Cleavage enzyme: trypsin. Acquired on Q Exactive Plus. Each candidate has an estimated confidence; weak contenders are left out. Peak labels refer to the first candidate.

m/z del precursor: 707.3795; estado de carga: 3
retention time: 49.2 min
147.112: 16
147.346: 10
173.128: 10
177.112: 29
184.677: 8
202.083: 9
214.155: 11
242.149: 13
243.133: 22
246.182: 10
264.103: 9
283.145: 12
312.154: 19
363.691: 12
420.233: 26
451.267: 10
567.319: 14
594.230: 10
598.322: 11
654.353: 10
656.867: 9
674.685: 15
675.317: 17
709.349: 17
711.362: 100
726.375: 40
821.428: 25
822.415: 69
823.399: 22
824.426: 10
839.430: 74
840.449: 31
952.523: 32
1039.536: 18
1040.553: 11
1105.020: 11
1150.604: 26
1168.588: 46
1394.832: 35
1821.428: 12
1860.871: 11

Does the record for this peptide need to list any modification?
The answer is no.

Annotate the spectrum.
147.112 → y1
202.083 → int GSG
214.155 → a2
242.149 → b2
243.133 → int LE
246.182 → y2
567.319 → y5
598.322 → b5
654.353 → y6
709.349 → b6-17
711.362 → y7
726.375 → b6
821.428 → y8-18
822.415 → y8-17
839.430 → y8
952.523 → y9
1039.536 → y10
1150.604 → b10-18
1168.588 → y11

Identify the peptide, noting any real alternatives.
{"QLVEQQILESIQGSGTYVK": 0.99}

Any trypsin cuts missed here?
It has none.

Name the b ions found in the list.
b2, b5 and b6.

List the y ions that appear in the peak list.
y1, y2, y5, y6, y7, y8, y9, y10 and y11.